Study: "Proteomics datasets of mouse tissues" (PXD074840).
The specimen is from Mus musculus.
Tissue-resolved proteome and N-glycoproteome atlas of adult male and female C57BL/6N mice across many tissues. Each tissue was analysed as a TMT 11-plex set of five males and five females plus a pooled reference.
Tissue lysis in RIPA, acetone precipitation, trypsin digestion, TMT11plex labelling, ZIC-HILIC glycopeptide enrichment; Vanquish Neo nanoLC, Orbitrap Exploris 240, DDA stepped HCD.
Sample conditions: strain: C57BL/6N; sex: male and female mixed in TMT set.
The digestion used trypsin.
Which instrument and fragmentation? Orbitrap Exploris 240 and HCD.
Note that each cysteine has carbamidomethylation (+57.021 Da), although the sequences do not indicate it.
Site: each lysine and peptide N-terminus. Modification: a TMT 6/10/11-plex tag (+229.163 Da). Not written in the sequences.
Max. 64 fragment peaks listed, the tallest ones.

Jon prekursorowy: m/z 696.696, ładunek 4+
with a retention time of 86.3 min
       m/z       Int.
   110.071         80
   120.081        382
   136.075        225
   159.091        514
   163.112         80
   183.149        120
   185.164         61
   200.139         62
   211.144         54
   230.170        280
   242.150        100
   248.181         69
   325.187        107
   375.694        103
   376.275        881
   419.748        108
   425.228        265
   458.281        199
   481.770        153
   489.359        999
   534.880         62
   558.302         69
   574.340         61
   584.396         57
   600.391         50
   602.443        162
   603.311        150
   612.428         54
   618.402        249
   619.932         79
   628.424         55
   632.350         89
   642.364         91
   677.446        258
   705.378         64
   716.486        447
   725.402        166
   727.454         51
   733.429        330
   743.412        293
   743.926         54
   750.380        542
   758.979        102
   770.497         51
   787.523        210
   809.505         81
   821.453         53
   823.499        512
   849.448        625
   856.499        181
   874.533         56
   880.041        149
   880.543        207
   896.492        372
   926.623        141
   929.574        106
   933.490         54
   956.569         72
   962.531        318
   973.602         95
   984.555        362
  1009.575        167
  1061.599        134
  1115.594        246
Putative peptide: IALALKGIDYEIVPINLIK
Estimated confidence: 99%
Chemical formula: C124[13C]12H230N25[15N]3O32
Calculated monoisotopic mass: 2782.7545 Da
Explained intensity: 38%
Order not shown by the fragments: I1-K6, G7-I8, P14-I15
Fragment ions: 136.075: imm Y, 230.170: whole tag, 325.187: PIN internal, 376.275: y1, 489.359: y2, 534.880: b6(2+), 602.443: y3, 619.932: b8(2+), 677.446: b9(2+), 716.486: y4, 758.979: b10(2+), 823.499: b11(2+), 880.041: b12(2+), 880.543: b12(2+) M+1, 926.623: y6, 929.574: b13(2+)